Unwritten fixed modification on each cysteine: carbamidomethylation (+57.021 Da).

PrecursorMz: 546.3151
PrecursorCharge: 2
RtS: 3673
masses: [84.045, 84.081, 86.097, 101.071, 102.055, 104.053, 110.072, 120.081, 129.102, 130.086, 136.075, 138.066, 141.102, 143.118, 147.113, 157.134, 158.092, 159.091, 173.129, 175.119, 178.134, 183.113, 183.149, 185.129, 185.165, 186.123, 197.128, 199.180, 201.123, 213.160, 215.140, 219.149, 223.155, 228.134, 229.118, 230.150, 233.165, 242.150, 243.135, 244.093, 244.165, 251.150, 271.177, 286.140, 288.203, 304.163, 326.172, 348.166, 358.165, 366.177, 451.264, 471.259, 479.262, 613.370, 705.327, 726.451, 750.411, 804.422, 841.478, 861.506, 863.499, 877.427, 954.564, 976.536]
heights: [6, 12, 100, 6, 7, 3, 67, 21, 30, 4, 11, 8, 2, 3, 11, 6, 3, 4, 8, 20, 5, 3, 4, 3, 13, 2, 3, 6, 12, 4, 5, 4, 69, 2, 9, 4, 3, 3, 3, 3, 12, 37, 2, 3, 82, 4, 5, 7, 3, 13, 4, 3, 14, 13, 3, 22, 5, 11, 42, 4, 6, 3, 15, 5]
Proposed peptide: HIDLPIDIR (prob. 99%)
Chemical formula: C49H82N14O14; Calculated mass: 1090.6135 Da; Error: +2.0 ppm; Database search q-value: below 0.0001; Order taken from the database: P5-D7
Peak annotations: 175.119 y1+, 288.203 y2+, 613.370 y5+, 726.451 y6+, 841.478 y7+, 954.564 y8+, 251.150 b2+, 366.177 b3+, 479.262 b4+, 804.422 b7+, 158.092 y1-NH3+, 271.177 y2-NH3+, 348.166 b3-H2O+, 223.155 a2+, 451.264 a4+, 201.123 int ID-CO, 229.118 int ID, 326.172 int DLP, 86.097 L/I immonium, 110.072 H immonium

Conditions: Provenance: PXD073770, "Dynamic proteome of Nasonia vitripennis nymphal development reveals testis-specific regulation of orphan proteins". The biological material was derived from Nasonia vitripennis. Enzyme used for proteolysis: trypsin. The instrument was Q Exactive HF.